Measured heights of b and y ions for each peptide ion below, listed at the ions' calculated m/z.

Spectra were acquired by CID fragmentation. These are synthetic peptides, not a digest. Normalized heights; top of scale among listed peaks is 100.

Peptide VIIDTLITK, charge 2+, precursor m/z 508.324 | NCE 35
213.160	23	b2
248.160	3	y2
326.244	3	b3
361.245	1	y3
402.247	3	y7++
441.271	2	b4
474.329	2	y4
575.376	3	y5
655.403	2	b6
690.403	14	y6
768.487	2	b7
803.487	100	y7
916.571	2	y8

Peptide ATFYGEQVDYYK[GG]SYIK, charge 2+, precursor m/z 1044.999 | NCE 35
423.260	6	y3
483.224	3	b4
510.292	24	y4
540.245	1	b5
669.288	5	b6
710.859	1	y10++
752.430	30	y5
775.380	1	y11++
797.346	8	b7
803.891	12	y12++
833.873	1	b13++
885.423	36	y13++
896.415	17	b8
915.493	38	y6
958.957	35	y14++
971.947	2	b15++
1009.481	3	y15++
1011.442	11	b9
1078.557	40	y7
1174.505	8	b10
1193.584	100	y8
1292.652	54	y9
1337.568	8	b11
1420.711	34	y10
1549.753	12	y11
1579.706	12	b12
1606.775	36	y12
1666.738	4	b13
1769.838	5	y13
1829.802	4	b14
1942.886	5	b15

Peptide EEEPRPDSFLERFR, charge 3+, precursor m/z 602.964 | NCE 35
239.648	11	y3++
322.187	5	y2
477.761	100	y7++
478.288	63	y3
583.801	21	y9++
710.378	8	y11++
720.415	2	y5
743.352	5	b12++
816.886	8	b13++
853.369	39	b7
1069.542	5	y8
1329.596	2	b11

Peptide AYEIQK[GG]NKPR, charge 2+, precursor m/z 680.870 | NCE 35
235.108	25	b2
272.172	51	y2
364.150	29	b3
400.267	15	y3
442.757	21	y6++
477.234	9	b4
481.241	3	b7++
499.299	100	y7++
514.310	38	y4
563.820	31	y8++
593.814	9	b9++
605.293	8	b5
645.352	35	y9++
756.448	46	y5
847.431	15	b6
884.506	59	y6
961.474	15	b7
997.590	20	y7
1089.569	25	b8
1126.633	8	y8
1186.621	2	b9

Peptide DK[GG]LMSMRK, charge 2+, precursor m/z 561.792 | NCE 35
261.147	10	y4++
303.214	6	y2
358.172	18	b2
383.209	1	y6++
434.254	8	y3
471.256	27	b3
488.739	6	b7++
504.278	100	y7++
521.286	52	y4
602.297	15	b4
652.327	67	y5
689.329	3	b5
765.411	80	y6
820.369	2	b6
976.470	8	b7